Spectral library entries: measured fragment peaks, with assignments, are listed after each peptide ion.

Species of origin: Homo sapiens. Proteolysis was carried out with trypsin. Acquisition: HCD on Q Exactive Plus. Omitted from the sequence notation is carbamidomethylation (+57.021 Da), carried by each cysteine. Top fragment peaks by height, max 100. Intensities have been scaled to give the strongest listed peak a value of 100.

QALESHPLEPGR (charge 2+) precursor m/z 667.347
100.112	27	?
101.071	23	a1
102.055	17	imm E
104.053	7	?
110.071	48	imm H
112.087	8	imm R-NH3
115.087	8	?
120.081	8	?
129.066	8	?
129.102	60	?
130.086	20	?
136.076	32	?
143.082	12	?
147.113	37	?
154.097	8	?
155.082	18	?
158.093	8	y1-NH3
159.076	7	?
165.069	16	?
172.108	16	a2
175.119	43	y1
179.093	8	?
182.092	16	b2-H2O
183.076	12	b2-NH3
187.144	15	?
197.103	8	?
199.107	9	?
200.103	30	b2
201.123	26	?
204.134	7	?
212.103	12	?
215.139	11	?
219.113	18	?
225.098	10	?
226.119	8	?
229.117	11	?
243.134	8	?
244.092	7	?
246.155	9	?
258.143	13	?
267.115	14	?
272.171	7	?
276.102	15	?
295.108	8	?
296.158	12	b3-NH3
310.114	12	?
312.165	13	y3-NH3
313.186	16	b3
328.133	12	?
329.193	100	y3
341.217	19	?
405.141	16	?
409.183	10	?
424.222	11	b4-H2O
438.270	43	?
458.235	14	y4
502.248	7	y9-H2O²⁺
511.257	9	y9²⁺
522.265	7	?
559.294	13	?
571.322	7	y5
574.329	14	?
603.298	10	?
620.315	11	?
621.299	19	?
631.285	9	?
648.316	12	b6-H2O
649.302	19	?
650.346	13	?
658.341	30	precursor-H2O²⁺
658.836	45	precursor-NH3²⁺
688.338	19	?
719.370	8	?
737.392	21	?
763.368	8	b7
792.331	10	?
799.429	8	?
805.435	25	y7
806.428	12	?
810.392	7	?
816.393	23	?
834.404	9	?
848.427	7	?
865.452	22	?
874.407	7	?
891.399	8	?
892.464	35	y8
921.445	11	?
929.488	17	?
930.474	7	?
987.476	8	b9-H2O
988.471	12	b9-NH3
994.495	23	?
997.543	16	?
1021.504	26	y9
1058.516	15	?
1105.513	9	?
1122.542	7	?
1134.578	17	y10
1205.586	7	?
Confidence: 0.99

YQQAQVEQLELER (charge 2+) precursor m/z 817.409
101.071	20	imm Q
101.832	3	?
102.055	2	imm E
110.071	9	?
112.087	3	imm R-NH3
120.081	3	?
129.066	4	?
129.102	4	?
130.086	3	?
134.962	3	?
136.076	100	imm Y
147.044	5	?
147.113	4	?
155.081	4	?
157.108	3	y1-H2O
158.092	4	y1-NH3
172.107	4	internal QA-CO
175.119	42	y1
181.062	4	?
181.097	50	?
182.093	3	?
183.077	4	?
200.103	12	internal QA
215.103	3	?
232.140	13	?
239.114	4	?
240.097	10	internal EQ-H2O
257.124	7	internal QQ
258.076	4	?
258.109	3	internal EQ
264.133	5	a2
275.102	19	b2-NH3
285.120	3	?
288.202	2	?
292.129	69	b2
304.161	9	y2
309.156	5	?
310.151	7	?
311.134	22	?
328.161	13	internal QQA
338.208	3	internal LEL-H2O
344.157	3	?
356.156	4	?
356.218	3	internal LEL
357.179	4	internal QVE
361.183	3	?
372.161	3	?
382.209	3	?
385.150	3	?
403.161	8	b3-NH3
410.203	5	?
417.244	17	y3
420.187	21	b3
421.247	3	?
439.194	5	?
439.256	7	?
445.205	3	?
454.202	3	?
473.215	3	b4-H2O
474.199	4	b4-NH3
490.226	8	?
491.226	13	b4
508.247	3	?
525.239	3	?
538.262	3	?
539.253	3	?
546.289	17	y4
568.299	3	?
584.250	3	?
602.258	3	b5-NH3
619.287	3	b5
659.371	16	y5
662.845	12	y11-H2O²⁺
701.326	3	b6-NH3
718.357	5	b6
726.875	6	y12-H2O²⁺
727.375	6	y12-H2O²⁺ 13C
769.415	4	y6-H2O
770.404	5	y6-NH3
773.414	8	?
787.429	26	y6
799.431	11	?
800.399	4	?
898.458	6	y7-H2O
916.473	59	y7
968.474	3	?
1015.541	49	y8
1032.481	3	?
1047.530	3	?
1060.520	2	?
1125.590	8	y9-H2O
1126.577	14	y9-NH3
1143.598	40	y9
1179.614	4	?
1210.588	3	?
1214.637	55	y10
1324.689	6	y11-H2O
1325.674	15	y11-NH3
1342.696	44	y11
1453.718	3	y12-NH3
Confidence: 0.99